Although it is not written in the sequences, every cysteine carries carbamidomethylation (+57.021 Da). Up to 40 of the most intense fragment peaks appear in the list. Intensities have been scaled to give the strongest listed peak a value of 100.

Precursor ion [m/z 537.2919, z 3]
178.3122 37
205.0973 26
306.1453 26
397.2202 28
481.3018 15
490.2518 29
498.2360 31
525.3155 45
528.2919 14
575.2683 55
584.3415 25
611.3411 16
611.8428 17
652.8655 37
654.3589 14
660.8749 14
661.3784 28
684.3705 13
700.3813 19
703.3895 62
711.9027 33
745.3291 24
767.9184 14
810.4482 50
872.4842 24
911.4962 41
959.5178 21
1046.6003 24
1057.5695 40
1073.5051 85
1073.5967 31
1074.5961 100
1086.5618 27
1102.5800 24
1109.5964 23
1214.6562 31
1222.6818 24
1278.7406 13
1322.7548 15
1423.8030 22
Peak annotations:
y1 +W: 205.0973
y2 +T: 306.1453
y10: 1102.5800
y12++ +HK: 684.3705
z6: 700.3813
z10: 1086.5618
z11 +K: 1214.6562
b12++: 652.8655
b13++ +T: 703.3895
c3 +ELH: 397.2202
c4 +K: 525.3155
c5 +E: 654.3589
c7 +VG: 810.4482
c8 +T: 911.4962
c10 +TP: 1109.5964
c11 +I: 1222.6818
c11++: 611.8428
c12++ +V: 661.3784
c13++ +T: 711.9027
Best candidate: ELHKEVGTTPIVTW
How sure: 99%
PTMs: none; Elemental formula: C74H116N18O22; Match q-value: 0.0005; Protein's organism: Homo sapiens; Observed mass: 1608.854 Da; Stretches of unproven order: E1-L2, V6-G7, T9-P10

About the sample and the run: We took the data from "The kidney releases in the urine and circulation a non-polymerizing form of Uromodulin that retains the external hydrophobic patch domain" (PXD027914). The sample originates from Homo sapiens. Experimental condition: method: Orbitrap Fusion Lumos, chymotrypsin digest, EThcD. Digestion protease: chymotrypsin. Spectra were acquired by EThcD fragmentation.